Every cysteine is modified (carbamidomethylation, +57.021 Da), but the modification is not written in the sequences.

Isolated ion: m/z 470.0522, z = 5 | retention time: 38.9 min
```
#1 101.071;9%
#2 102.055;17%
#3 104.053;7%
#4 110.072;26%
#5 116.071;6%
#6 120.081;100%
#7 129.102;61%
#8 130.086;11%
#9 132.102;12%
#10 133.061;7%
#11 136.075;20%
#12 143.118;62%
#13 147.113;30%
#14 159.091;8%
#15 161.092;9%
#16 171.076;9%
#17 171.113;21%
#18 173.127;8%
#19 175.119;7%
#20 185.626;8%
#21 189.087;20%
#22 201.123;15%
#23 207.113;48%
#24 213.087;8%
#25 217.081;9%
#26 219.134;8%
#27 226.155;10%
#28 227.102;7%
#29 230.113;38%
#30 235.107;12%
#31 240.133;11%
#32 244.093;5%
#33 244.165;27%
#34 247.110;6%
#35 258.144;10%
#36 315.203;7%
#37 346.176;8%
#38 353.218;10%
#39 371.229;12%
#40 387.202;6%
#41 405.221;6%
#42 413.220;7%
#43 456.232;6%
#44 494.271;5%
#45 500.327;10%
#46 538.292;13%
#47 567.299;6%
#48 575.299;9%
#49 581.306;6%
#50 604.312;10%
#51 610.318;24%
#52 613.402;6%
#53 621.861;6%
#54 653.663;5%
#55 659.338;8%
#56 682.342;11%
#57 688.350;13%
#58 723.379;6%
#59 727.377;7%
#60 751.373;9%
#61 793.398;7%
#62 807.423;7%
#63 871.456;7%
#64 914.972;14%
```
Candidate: LGISFSEDQQKEKDQLGKAPK - 0.99
Theoretical neutral mass: 2345.2227 Da
Error: +0.8 ppm
Backbone bonds with an ion: 10 of 20
Order not fixed by the main ion series: L1-G2, D8-Q15, L16-K18
Fragment matches:
```
#1 101.071;9% "immonium Q"
#2 102.055;17% "immonium E"
#3 104.053;7% "none"
#4 110.072;26% "none"
#5 116.071;6% "none"
#6 120.081;100% "immonium F"
#7 129.102;61% "y1-H2O"
#8 130.086;11% "y1-NH3"
#9 132.102;12% "none"
#10 133.061;7% "none"
#11 136.075;20% "none"
#12 143.118;62% "a2"
#13 147.113;30% "y1"
#14 159.091;8% "none"
#15 161.092;9% "none"
#16 171.076;9% "none"
#17 171.113;21% "b2"
#18 173.127;8% "int(IS-CO)"
#19 175.119;7% "none"
#20 185.626;8% "none"
#21 189.087;20% "int(SE-CO)"
#22 201.123;15% "int(IS)"
#23 207.113;48% "int(SF-CO)"
#24 213.087;8% "none"
#25 217.081;9% "int(SE)"
#26 219.134;8% "none"
#27 226.155;10% "y2-H2O"
#28 227.102;7% "none"
#29 230.113;38% "none"
#30 235.107;12% "int(SF)"
#31 240.133;11% "int(KE-H2O)"
#32 244.093;5% "int(DQ)"
#33 244.165;27% "y2"
#34 247.110;6% "none"
#35 258.144;10% "int(KE)"
#36 315.203;7% "y3"
#37 346.176;8% "none"
#38 353.218;10% "b4-H2O"
#39 371.229;12% "b4"
#40 387.202;6% "none"
#41 405.221;6% "none"
#42 413.220;7% "none"
#43 456.232;6% "none"
#44 494.271;5% "none"
#45 500.327;10% "none"
#46 538.292;13% "y14+++"
#47 567.299;6% "none"
#48 575.299;9% "none"
#49 581.306;6% "y15+++"
#50 604.312;10% "none"
#51 610.318;24% "y16+++"
#52 613.402;6% "y6"
#53 621.861;6% "none"
#54 653.663;5% "none"
#55 659.338;8% "y17+++"
#56 682.342;11% "none"
#57 688.350;13% "y18+++"
#58 723.379;6% "none"
#59 727.377;7% "none"
#60 751.373;9% "none"
#61 793.398;7% "none"
#62 807.423;7% "none"
#63 871.456;7% "y15++"
#64 914.972;14% "y16++"
```

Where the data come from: Species sampled: Homo sapiens. Recorded for this sample: material: ejaculated spermatozoa. The peptides come from proteins digested with trypsin. Fragmentation method: HCD.